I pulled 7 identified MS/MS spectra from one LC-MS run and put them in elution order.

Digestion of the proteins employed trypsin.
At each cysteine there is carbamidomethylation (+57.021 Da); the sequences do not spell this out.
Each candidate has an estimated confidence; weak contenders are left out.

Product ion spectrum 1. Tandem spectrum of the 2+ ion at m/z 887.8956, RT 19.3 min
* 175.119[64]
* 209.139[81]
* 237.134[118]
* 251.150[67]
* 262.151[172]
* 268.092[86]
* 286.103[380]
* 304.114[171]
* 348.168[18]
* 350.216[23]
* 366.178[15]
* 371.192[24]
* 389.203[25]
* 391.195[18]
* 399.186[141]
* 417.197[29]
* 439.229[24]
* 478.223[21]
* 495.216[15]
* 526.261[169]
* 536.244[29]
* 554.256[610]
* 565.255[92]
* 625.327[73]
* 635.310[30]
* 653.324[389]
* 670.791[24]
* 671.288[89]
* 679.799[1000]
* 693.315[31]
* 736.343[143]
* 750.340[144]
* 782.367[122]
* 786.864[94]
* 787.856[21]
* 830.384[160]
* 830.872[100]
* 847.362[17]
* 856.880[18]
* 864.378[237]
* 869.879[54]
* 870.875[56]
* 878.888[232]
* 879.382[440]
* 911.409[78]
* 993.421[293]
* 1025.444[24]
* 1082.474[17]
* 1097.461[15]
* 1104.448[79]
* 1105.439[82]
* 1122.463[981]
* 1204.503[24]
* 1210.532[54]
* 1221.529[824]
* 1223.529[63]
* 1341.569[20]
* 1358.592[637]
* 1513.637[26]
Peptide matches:
1) DSTIHVEENGQSSESR 99%
Matched intensity: 95%
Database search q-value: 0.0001
Protein: Pancreatic secretory granule membrane major glycoprotein GP2 (GP2, P55259)
Residues: 427-442
Stretches of unproven order: none
Identified fragments:
- y1, 175.119
- internal-HV-28, 209.139
- internal-HV, 237.134
- internal-IH, 251.150
- y2, 262.151
- b3-18, 286.103
- b3, 304.114
- internal-HVE-18, 348.168
- internal-IHV, 350.216
- internal-HVE, 366.178
- a4, 389.203
- y3, 391.195
- b4-18, 399.186
- b4, 417.197
- internal-STIH, 439.229
- y4, 478.223
- internal-HVEE, 495.216
- a5, 526.261
- b5-18, 536.244
- b5, 554.256
- y5, 565.255
- a6, 625.327
- b6-18, 635.310
- b6, 653.324
- y12-18^2+, 670.791
- y12-17^2+, 671.288
- y12^2+, 679.799
- y6, 693.315
- y13^2+, 736.343
- y7, 750.340
- b7, 782.367
- y14^2+, 786.864
- y15^2+, 830.384
- y8, 864.378
- prec-18^2+, 878.888
- prec-17^2+, 879.382
- b8, 911.409
- y9, 993.421
- b9, 1025.444
- b10, 1082.474
- y10-18, 1104.448
- y10-17, 1105.439
- y10, 1122.463
- y11-17, 1204.503
- b11, 1210.532
- y11, 1221.529
- y12-17, 1341.569
- y12, 1358.592
- b14, 1513.637

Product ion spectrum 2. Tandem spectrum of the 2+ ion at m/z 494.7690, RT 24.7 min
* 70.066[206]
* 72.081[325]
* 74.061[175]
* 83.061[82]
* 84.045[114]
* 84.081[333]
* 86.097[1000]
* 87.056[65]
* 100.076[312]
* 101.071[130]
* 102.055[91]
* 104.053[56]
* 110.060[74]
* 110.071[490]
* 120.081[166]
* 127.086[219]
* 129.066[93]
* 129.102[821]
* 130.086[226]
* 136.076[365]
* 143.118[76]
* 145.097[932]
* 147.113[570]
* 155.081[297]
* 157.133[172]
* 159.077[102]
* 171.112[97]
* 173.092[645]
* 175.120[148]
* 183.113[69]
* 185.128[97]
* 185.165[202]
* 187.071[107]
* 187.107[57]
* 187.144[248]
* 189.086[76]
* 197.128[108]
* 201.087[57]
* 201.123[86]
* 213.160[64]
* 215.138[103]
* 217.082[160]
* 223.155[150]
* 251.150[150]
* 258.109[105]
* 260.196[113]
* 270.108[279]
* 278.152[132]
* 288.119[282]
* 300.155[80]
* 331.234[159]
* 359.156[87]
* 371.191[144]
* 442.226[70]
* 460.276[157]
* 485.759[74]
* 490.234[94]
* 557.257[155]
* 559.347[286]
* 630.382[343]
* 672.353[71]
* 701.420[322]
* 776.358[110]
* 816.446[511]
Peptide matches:
1) ATDAAVEAIK 99%
Matched intensity: 69%
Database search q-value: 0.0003
Stretches of unproven order: A1-T2
Identified fragments:
- immonium V, 72.081
- immonium T, 74.061
- immonium E-18, 84.045
- immonium K-17, 84.081
- immonium L/I, 86.097
- immonium E, 102.055
- y1-18, 129.102
- y1-17, 130.086
- internal-AV-28, 143.118
- a2, 145.097
- y1, 147.113
- b2-18, 155.081
- internal-AI-28, 157.133
- internal-DA-28, 159.077
- internal-AV, 171.112
- b2, 173.092
- internal-AI, 185.128
- internal-DA, 187.071
- internal-TD-28, 189.086
- internal-EA, 201.087
- internal-TD, 217.082
- internal-DAA, 258.109
- y2, 260.196
- b3-18, 270.108
- b3, 288.119
- internal-AVE, 300.155
- y3, 331.234
- b4, 359.156
- internal-AAVE, 371.191
- y4, 460.276
- prec-18^2+, 485.759
- y5, 559.347
- y6, 630.382
- y7, 701.420
- y8, 816.446

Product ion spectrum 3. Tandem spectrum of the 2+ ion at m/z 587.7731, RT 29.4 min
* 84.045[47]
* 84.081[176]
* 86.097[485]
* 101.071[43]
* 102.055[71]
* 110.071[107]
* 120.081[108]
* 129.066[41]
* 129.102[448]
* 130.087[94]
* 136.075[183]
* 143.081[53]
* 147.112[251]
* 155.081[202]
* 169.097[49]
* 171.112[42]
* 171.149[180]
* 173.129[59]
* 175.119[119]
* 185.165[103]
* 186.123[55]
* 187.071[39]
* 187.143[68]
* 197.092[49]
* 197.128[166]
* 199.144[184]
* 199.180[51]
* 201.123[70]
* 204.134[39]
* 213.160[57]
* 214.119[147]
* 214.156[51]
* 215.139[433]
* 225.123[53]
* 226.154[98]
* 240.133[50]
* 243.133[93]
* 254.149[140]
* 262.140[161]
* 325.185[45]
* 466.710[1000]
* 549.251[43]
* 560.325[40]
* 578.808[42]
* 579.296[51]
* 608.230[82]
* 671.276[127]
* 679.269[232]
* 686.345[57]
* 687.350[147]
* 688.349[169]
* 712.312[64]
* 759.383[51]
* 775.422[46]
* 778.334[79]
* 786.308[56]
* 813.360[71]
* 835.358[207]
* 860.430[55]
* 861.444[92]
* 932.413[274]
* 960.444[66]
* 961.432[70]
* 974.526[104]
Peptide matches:
1) ELPGVACADDK 99%
Matched intensity: 57%
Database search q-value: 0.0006
Stretches of unproven order: E1-L2, C7-D9
Identified fragments:
- immonium E-18, 84.045
- immonium K-17, 84.081
- immonium L/I, 86.097
- a1, 102.055
- y1-18, 129.102
- y1-17, 130.087
- y1, 147.112
- internal-PG, 155.081
- internal-VA, 171.112
- internal-AD, 187.071
- a2, 215.139
- b2-18, 225.123
- b2, 243.133
- internal-PGV, 254.149
- y2, 262.140
- internal-PGVA, 325.185
- y9^2+, 466.710
- y5, 608.230
- y6, 679.269
- y7, 778.334
- y8, 835.358
- y9, 932.413

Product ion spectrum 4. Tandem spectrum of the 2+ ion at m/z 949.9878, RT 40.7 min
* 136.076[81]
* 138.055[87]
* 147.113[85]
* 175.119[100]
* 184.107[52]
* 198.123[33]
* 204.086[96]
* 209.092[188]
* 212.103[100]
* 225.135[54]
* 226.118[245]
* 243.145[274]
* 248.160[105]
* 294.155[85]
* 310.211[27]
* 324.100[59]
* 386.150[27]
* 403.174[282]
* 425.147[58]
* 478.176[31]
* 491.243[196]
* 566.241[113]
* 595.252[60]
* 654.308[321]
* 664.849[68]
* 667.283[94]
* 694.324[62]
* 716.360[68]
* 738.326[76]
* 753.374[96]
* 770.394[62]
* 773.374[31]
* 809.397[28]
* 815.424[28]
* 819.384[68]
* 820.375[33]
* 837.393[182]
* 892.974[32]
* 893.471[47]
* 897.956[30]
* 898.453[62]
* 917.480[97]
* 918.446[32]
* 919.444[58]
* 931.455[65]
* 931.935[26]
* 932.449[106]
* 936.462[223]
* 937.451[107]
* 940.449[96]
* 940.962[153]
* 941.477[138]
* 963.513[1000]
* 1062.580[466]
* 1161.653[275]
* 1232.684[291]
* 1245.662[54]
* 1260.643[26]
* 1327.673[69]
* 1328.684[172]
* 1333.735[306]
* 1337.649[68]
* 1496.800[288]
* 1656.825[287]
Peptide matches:
1) NKCYTAVVPLVYGGETK 99%
Matched intensity: 73%
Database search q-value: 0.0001
Protein: Immunoglobulin J chain (JCHAIN, P01591)
Residues: 129-145
Stretches of unproven order: P9-L10, G13-E15
Identified fragments:
- immonium Y, 136.076
- y1, 147.113
- b2-18, 225.135
- b2-17, 226.118
- b2, 243.145
- y2, 248.160
- internal-VPL, 310.211
- internal-CY, 324.100
- b3-17, 386.150
- b3, 403.174
- internal-CYT, 425.147
- y5, 491.243
- b4, 566.241
- y6, 654.308
- b5, 667.283
- b6, 738.326
- y7, 753.374
- a7, 809.397
- b7-18, 819.384
- b7-17, 820.375
- b7, 837.393
- y16^2+, 892.974
- y16^2+ M+1, 893.471
- b8-18, 918.446
- b8-17, 919.444
- b8, 936.462
- prec-17^2+, 941.477
- y9, 963.513
- y10, 1062.580
- y11, 1161.653
- y12, 1232.684
- b11, 1245.662
- y13, 1333.735
- y14, 1496.800
- y15, 1656.825

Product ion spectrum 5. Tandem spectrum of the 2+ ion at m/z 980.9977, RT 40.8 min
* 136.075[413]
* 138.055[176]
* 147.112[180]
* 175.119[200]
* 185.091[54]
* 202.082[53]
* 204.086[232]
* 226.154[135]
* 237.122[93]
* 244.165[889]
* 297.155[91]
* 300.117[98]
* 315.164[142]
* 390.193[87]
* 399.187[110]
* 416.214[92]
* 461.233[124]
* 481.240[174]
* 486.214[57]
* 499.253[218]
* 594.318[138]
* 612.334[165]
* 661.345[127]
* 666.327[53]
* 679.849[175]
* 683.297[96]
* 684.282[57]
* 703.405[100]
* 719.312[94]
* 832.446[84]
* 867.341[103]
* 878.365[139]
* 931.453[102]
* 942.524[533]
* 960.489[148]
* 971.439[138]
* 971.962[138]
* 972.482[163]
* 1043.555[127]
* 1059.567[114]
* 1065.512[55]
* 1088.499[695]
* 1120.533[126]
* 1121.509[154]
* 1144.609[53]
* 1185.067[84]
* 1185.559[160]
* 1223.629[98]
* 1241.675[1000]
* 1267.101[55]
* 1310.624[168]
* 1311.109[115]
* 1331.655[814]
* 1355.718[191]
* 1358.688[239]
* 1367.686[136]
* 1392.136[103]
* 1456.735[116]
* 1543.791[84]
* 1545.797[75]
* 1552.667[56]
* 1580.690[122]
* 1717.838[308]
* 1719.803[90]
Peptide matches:
1) NSLTTLPIGGGKGGSDFDPK 90%
Matched intensity: 32%
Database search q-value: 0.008
Stretches of unproven order: N1-S2, T5-L6, P7-I8, G9-D18
Identified fragments:
- y1, 147.112
- b2, 202.082
- y2-18, 226.154
- y2, 244.165
- b3-18, 297.155
- b3, 315.164
- b4-17, 399.187
- b4, 416.214
- b5-18, 499.253
- b6-18, 612.334
- y14^2+, 666.327
- prec-17^2+, 972.482
- y12, 1121.509
- y14, 1331.655
- y16, 1545.797
- b18, 1717.838

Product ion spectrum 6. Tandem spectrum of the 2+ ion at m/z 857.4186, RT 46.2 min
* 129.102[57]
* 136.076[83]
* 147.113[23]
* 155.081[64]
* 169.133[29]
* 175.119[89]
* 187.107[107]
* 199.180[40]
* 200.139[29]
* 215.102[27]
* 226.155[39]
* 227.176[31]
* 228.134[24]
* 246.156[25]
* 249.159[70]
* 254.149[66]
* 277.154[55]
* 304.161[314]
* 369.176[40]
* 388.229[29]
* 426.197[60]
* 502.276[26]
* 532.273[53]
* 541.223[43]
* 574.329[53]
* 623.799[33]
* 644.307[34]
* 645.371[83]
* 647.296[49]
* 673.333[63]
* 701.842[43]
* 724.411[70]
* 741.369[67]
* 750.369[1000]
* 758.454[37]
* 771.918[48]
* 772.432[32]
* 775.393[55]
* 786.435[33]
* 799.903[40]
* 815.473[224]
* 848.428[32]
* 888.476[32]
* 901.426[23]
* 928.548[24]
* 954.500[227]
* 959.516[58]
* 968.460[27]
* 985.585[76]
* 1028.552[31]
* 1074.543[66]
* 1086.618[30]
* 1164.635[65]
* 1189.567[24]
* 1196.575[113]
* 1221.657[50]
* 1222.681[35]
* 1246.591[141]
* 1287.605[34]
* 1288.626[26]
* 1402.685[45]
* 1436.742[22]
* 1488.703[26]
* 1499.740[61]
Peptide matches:
1) DVPGVGDDALKDLDER 99%
Matched intensity: 57%
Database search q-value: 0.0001
Stretches of unproven order: L13-D14
Identified fragments:
- internal-PG, 155.081
- y1, 175.119
- a2, 187.107
- b2, 215.102
- internal-VPG, 254.149
- y2, 304.161
- b4, 369.176
- internal-PGVGD, 426.197
- y4, 532.273
- internal-PGVGDD, 541.223
- y11^2+, 623.799
- y5, 647.296
- y12^2+, 673.333
- y13^2+, 701.842
- y14-18^2+, 741.369
- y14^2+, 750.369
- y6, 775.393
- y15^2+, 799.903
- y7, 888.476
- y8, 959.516
- y9, 1074.543
- y10, 1189.567
- y11, 1246.591
- y13, 1402.685
- y14, 1499.740

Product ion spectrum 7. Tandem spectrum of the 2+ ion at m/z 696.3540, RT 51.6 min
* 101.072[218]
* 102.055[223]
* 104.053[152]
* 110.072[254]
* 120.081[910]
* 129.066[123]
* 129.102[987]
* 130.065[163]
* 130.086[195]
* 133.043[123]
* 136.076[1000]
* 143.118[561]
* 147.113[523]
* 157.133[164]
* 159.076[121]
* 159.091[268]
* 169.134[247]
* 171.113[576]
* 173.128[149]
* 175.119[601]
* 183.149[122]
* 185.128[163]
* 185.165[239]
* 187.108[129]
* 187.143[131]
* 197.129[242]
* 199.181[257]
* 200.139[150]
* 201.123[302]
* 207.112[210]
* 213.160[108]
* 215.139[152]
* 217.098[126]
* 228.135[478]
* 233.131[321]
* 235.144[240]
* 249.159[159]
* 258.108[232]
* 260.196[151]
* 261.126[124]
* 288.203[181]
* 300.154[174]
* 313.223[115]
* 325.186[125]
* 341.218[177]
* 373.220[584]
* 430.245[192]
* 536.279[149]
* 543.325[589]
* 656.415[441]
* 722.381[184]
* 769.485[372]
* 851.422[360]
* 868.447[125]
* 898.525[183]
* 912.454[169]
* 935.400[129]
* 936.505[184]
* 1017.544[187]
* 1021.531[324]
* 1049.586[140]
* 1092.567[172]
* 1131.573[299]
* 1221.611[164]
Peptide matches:
1) M(ox)LNDQLMLLER 90%
Matched intensity: 14%
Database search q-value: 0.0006
Protein: Aminopeptidase NAALADL1 (NAALADL1, Q9UQQ1)
Residues: 654-664
Stretches of unproven order: M1-L2, D4-E10
Identified fragments:
- immonium Q, 101.072
- immonium E, 102.055
- immonium M, 104.053
- y1, 175.119
- b2-64, 197.129
- a2, 233.131
- b2, 261.126
- y8, 1017.544
- y9, 1131.573
Further peaks fit a co-eluting peptide: AVEAGIESVVFDR (2+, m/z 696.36): b2 171.113, b3 300.154, y4 536.279, y6 722.381, y7 851.422, y9 1021.531, y10 1092.567, y11 1221.611